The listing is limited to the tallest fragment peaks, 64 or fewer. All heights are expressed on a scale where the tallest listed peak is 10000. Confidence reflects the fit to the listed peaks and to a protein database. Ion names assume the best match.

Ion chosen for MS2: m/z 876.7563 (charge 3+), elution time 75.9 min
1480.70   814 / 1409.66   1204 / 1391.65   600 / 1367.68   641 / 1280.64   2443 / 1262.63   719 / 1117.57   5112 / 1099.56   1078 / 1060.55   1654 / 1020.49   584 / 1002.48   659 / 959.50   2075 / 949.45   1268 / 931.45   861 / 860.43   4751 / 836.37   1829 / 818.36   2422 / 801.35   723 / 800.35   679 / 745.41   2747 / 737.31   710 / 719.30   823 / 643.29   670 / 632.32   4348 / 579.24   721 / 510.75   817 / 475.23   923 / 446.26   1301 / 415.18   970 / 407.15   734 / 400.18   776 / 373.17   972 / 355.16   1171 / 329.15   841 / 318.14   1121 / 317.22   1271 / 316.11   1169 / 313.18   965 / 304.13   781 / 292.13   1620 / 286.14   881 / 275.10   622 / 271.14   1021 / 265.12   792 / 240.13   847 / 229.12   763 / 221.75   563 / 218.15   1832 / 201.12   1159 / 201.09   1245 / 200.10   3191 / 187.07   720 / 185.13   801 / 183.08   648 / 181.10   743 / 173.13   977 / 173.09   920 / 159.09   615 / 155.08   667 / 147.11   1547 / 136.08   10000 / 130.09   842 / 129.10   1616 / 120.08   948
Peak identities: 147.11 [y1]; 218.15 [y2]; 317.22 [y3]; 446.26 [y4]; 632.32 [y6]; 745.41 [y7]; 860.43 [y8]; 959.50 [y9]; 1060.55 [y10]; 1117.57 [y11]; 1280.64 [y12]; 1409.66 [y13]; 1480.70 [y14]; 173.09 [b2]; 579.24 [b5]; 737.31 [b7]; 836.37 [b8]; 949.45 [b9]; 1020.49 [b10]; 129.10 [y1-H2O]; 130.09 [y1-NH3]; 201.12 [y2-NH3]; 1099.56 [y11-H2O]; 1262.63 [y12-H2O]; 1391.65 [y13-H2O]; 155.08 [b2-H2O]; 318.14 [b3-H2O]; 719.30 [b7-H2O]; 818.36 [b8-H2O]; 931.45 [b9-H2O]; 1002.48 [b10-H2O]; 183.08 [int. AE-H2O]; 185.13 [int. IA]; 187.07 [int. GE]; 200.10 [int. AQ]; 201.09 [int. AE]; 229.12 [int. DI]; 265.12 [int. TY]; 271.14 [int. AQA]; 286.14 [int. DIG]; 292.13 [int. YQ]; 313.18 [int. IAQ]; 316.11 [int. GEE]; 329.15 [int. QAE]; 373.17 [int. DGTV]; 400.18 [int. AQAE]; 407.15 [int. YQD]; 415.18 [int. DIGE]; 136.08 [immonium Y]
Sequences that fit:
#1 ATYQDGTVIAQAEYGTVDIGEEVAK 99%
Modifications: none
Molecular formula: C114H178N28O43
Theoretical neutral mass: 2627.2603 Da
Error: -5.0 ppm
Intensity explained: 87%
Backbone bonds with an ion: 19 of 24
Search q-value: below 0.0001
Protein match: Serine/threonine-protein kinase 31 (Stk31, Q99MW1)
Order not shown by the fragments: A1-T2, Y3-D5, G6-T7, G20-E21

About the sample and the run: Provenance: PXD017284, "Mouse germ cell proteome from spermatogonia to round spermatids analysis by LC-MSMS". The sample originates from Mus musculus. Experimental condition: material: male germ cells; fraction: fraction 1. The protease used was trypsin. Measured on Q Exactive HF (HCD).